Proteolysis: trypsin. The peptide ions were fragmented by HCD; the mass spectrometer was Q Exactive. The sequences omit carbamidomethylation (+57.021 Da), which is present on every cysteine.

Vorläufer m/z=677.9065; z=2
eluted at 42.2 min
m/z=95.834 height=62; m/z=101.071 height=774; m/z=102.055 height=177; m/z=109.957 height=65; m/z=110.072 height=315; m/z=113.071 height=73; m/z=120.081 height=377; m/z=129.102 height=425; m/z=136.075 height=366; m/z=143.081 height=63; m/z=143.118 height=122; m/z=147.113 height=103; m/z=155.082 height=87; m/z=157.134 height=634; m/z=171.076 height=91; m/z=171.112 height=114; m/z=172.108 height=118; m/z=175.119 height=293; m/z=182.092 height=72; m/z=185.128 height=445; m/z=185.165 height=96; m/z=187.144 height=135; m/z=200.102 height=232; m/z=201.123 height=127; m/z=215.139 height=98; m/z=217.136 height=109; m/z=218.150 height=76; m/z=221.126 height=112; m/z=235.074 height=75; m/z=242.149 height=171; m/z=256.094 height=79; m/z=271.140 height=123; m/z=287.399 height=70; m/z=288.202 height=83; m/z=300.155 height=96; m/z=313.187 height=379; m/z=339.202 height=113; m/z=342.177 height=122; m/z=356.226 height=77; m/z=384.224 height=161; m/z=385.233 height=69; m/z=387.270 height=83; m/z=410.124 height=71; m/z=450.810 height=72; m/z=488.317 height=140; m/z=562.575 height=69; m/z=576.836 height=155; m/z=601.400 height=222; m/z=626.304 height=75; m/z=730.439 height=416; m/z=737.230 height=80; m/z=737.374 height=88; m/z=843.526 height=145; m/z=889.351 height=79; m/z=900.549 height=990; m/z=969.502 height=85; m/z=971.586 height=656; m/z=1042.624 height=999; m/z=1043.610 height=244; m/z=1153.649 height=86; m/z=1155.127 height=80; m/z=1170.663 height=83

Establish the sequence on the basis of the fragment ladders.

Precursor record: m/z 677.9065 | charge 2+ | neutral mass 1353.798 Da.

y series (read from the C-terminus; start 19.018, water plus a proton):
y1 175.119: +156.101 = R
y2 288.202: +113.083 = L/I
y3 387.270: +99.068 = V
y4 488.317: +101.047 = T
y5 601.400: +113.083 = L/I
y6 730.439: +129.039 = E
y7 843.526: +113.087 = L/I
y8 900.549: +57.023 = G
y9 971.586: +71.037 = A
y10 1042.624: +71.038 = A
Final y -> MH+: 312.18 = unidentified residues

Take a proton (1.007) as the start and read the b series from the N-terminus:
b2 185.128: +184.121 = a gap that could be A + L/I
b3 313.187: +128.059 = Q
b4 384.224: +71.037 = A

Reading, N- to C-terminus: <gap 184.121>QAAGLELTVLR (unresolved stretches are given as masses). I and L are not distinguished.

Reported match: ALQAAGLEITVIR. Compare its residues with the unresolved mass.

Gap 184.121 -> AL (184.121)
The whole peptide comes to 1353.798 Da, against 1353.798 measured.

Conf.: near certain, 99%
Assigned peaks: 101.071 Q immonium | 102.055 E immonium | 143.081 internal-AA | 143.118 internal-GL-CO | 157.134 a2 | 171.112 internal-GL | 172.108 internal-QA-CO | 175.119 y1 | 185.128 b2 | 187.144 internal-IT-CO | 200.102 internal-QA | 201.123 internal-TV | 215.139 internal-IT | 242.149 internal-LQ | 271.140 internal-QAA | 288.202 y2 | 300.155 internal-GLE | 313.187 b3 | 356.226 a4 | 384.224 b4 | 387.270 y3 | 488.317 y4 | 576.836 y11-H2O^2 | 601.400 y5 | 730.439 y6 | 737.374 b8-NH3 | 843.526 y7 | 900.549 y8 | 971.586 y9 | 1042.624 y10 | 1153.649 y11-NH3